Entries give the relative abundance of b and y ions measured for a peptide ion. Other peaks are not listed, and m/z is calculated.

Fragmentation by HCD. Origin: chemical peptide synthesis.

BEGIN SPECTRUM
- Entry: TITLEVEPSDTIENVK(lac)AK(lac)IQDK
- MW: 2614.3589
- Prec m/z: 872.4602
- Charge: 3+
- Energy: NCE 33
mass/charge | Relative intensity % | Annotation
----- | ----- | -----
147.1128 | 11 | y1
215.1390 | 57 | b2
262.1397 | 21 | y2
316.1867 | 35 | b3
390.1983 | 37 | y3
429.2708 | 6 | b4
487.7795 | 11 | y7^2
503.2824 | 46 | y4
537.3137 | 3 | y8^2
558.3134 | 15 | b5
657.3818 | 10 | b6
703.3985 | 42 | y5
774.4356 | 79 | y6
786.4244 | 15 | b7
915.4782 | 12 | y15^2
970.5092 | 2 | b9
974.5517 | 100 | y7
979.9995 | 2 | y16^2
1073.6201 | 23 | y8
1085.5361 | 5 | b10
1186.5837 | 8 | b11
1187.6631 | 28 | y9
1299.6678 | 13 | b12
1316.7056 | 32 | y10
1429.7897 | 5 | y11
1530.8374 | 3 | y12
1645.8643 | 2 | y13
1732.8964 | 2 | y14
1829.9491 | 7 | y15
END SPECTRUM

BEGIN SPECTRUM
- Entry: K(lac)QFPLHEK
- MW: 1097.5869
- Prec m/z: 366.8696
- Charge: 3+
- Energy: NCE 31
mass/charge | Relative intensity % | Annotation
----- | ----- | -----
147.1128 | 100 | y1
207.1108 | 23 | y3^2
263.6528 | 3 | y4^2
276.1554 | 39 | y2
287.1552 | 10 | b4^2
312.1792 | 46 | y5^2
329.1819 | 42 | b2
385.7134 | 33 | y6^2
412.2267 | 3 | b6^2
413.2143 | 49 | y3
476.2504 | 43 | b3
526.2984 | 32 | y4
573.3031 | 5 | b4
623.3511 | 52 | y5
770.4196 | 1 | y6
END SPECTRUM

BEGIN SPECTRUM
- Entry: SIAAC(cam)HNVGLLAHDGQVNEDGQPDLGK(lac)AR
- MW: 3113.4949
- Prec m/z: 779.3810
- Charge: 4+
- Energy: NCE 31
mass/charge | Relative intensity % | Annotation
----- | ----- | -----
175.1190 | 13 | y1
201.1234 | 12 | b2
246.1561 | 4 | y2
272.1605 | 5 | b3
308.6925 | 2 | y5^2
343.1976 | 4 | b4
414.7323 | 45 | y7^2
446.2722 | 2 | y3
503.2936 | 32 | y4
506.2490 | 2 | b15^3
548.9352 | 2 | b16^3
604.3162 | 1 | b12^2
616.3777 | 47 | y5
640.2872 | 2 | b6
660.3120 | 1 | y18^3
731.4046 | 7 | y6
735.8628 | 8 | y13^2
828.4574 | 100 | y7
871.4319 | 5 | y24^3
872.4334 | 2 | b17^2
890.4173 | 5 | b26^3
910.4200 | 3 | b9
948.4545 | 9 | y26^3
956.5160 | 4 | y8
989.9643 | 7 | y18^2
993.9761 | 1 | b19^2
1013.5374 | 1 | y9
1306.6442 | 10 | y24^2
END SPECTRUM

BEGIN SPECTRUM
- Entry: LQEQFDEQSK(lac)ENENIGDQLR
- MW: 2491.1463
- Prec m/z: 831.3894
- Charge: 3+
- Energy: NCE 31
mass/charge | Relative intensity % | Annotation
----- | ----- | -----
175.1190 | 74 | y1
242.1499 | 39 | b2
266.1479 | 1 | y4^2
288.2030 | 13 | y2
371.1925 | 14 | b3
408.2221 | 2 | y7^2
416.2616 | 20 | y3
499.2511 | 18 | b4
531.2885 | 10 | y4
588.3100 | 100 | y5
646.3195 | 14 | b5
653.3015 | 1 | b10^2
701.3940 | 23 | y6
761.3464 | 9 | b6
815.4370 | 26 | y7
839.3655 | 3 | b13^2
890.3890 | 9 | b7
923.9243 | 2 | y15^2
944.4796 | 12 | y8
1058.5225 | 28 | y9
1105.4796 | 3 | b9
1187.5651 | 10 | y10
1387.6812 | 12 | y11
END SPECTRUM

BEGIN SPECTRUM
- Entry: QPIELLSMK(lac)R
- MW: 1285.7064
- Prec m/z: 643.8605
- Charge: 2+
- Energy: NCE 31
mass/charge | Relative intensity % | Annotation
----- | ----- | -----
175.1190 | 32 | y1
226.1186 | 6 | b2
339.2027 | 9 | b3
353.6995 | 1 | y5^2
375.2350 | 12 | y2
410.2415 | 2 | y6^2
468.2453 | 1 | b4
474.7628 | 1 | y7^2
506.2755 | 16 | y3
531.3048 | 2 | y8^2
579.8312 | 3 | y9^2
581.3293 | 2 | b5
593.3076 | 90 | y4
706.3916 | 100 | y5
819.4757 | 55 | y6
912.4859 | 2 | b8
948.5182 | 45 | y7
1061.6023 | 40 | y8
1112.6021 | 1 | b9
1158.6552 | 3 | y9
END SPECTRUM

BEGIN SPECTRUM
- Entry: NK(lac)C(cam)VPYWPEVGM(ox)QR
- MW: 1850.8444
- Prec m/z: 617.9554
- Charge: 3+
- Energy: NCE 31
mass/charge | Relative intensity % | Annotation
----- | ----- | -----
175.1190 | 100 | y1
303.1775 | 1 | y2
315.1663 | 15 | b2
416.7027 | 38 | y7^2
450.2129 | 12 | y3
507.2344 | 29 | y4
591.2740 | 1 | y9^2
606.3028 | 24 | y5
623.7817 | 1 | b9^2
689.3347 | 4 | y11^2
735.3454 | 22 | y6
834.3815 | 1 | b6
1020.4608 | 2 | b7
1117.5135 | 1 | b8
END SPECTRUM

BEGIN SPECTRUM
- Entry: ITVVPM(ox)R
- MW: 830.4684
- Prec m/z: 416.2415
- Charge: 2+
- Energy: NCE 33
mass/charge | Relative intensity % | Annotation
----- | ----- | -----
175.1190 | 100 | y1
215.1390 | 3 | b2
259.6414 | 3 | y4^2
314.2074 | 5 | b3
322.1544 | 6 | y2
413.2758 | 6 | b4
510.3286 | 13 | b5
518.2755 | 22 | y4
657.3640 | 2 | b6
718.3916 | 9 | y6
END SPECTRUM